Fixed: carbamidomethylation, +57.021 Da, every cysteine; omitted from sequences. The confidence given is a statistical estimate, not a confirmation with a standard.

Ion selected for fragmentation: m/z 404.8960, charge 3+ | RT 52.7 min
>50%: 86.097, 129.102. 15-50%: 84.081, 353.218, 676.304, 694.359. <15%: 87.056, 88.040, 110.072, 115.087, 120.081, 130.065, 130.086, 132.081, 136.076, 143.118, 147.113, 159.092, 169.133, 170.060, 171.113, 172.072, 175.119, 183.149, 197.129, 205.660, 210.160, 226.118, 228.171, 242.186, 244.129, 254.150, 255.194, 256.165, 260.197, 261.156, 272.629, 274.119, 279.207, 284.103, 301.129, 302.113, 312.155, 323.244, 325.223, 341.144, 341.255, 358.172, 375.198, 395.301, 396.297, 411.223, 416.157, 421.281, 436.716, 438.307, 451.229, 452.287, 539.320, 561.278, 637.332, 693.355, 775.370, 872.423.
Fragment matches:
  147.11 y1+ +K
  261.16 y2+ +N
  375.20 y3+ +N
  561.28 y4+ +W
  676.30 y5+ +D
  775.37 y6+ +V
  872.42 y7+ +P
  436.72 y7++
  242.19 b2+ +IK
  341.26 b3+ +V
  438.31 b4+ +P
  129.10 y1-H2O+
  130.09 y1-NH3+
  244.13 y2-NH3+
  358.17 y3-NH3+
  272.63 y4-NH3++
  323.24 b3-H2O+
  421.28 b4-NH3+
  169.13 internal-VP-CO
  197.13 internal-VP
  228.17 internal-KV
  274.12 internal-DW-CO
  301.13 internal-WN
  302.11 internal-DW
  312.16 internal-PVD
  325.22 internal-KVP
  411.22 internal-VPVD
  416.16 internal-DWN
  84.08 immonium K-NH3
  86.10 immonium L/I
  87.06 immonium N
  88.04 immonium D
  159.09 immonium W
Likeliest peptide: IKVPVDWNNK
Estimated confidence: 99%
Mods: none
Molecular formula: C56H89N15O15
Intensity explained: 67%
Bond coverage: 8 of 9
Measured neutral mass: 1211.666 Da
Order not fixed by the main ion series: I1-K2

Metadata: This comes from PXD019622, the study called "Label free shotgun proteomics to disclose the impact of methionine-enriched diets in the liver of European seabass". Source species: Dicentrarchus labrax. The sample: material: liver; time: 85 days of feeding. Protease used: trypsin. The experiment used Q Exactive as its mass spectrometer.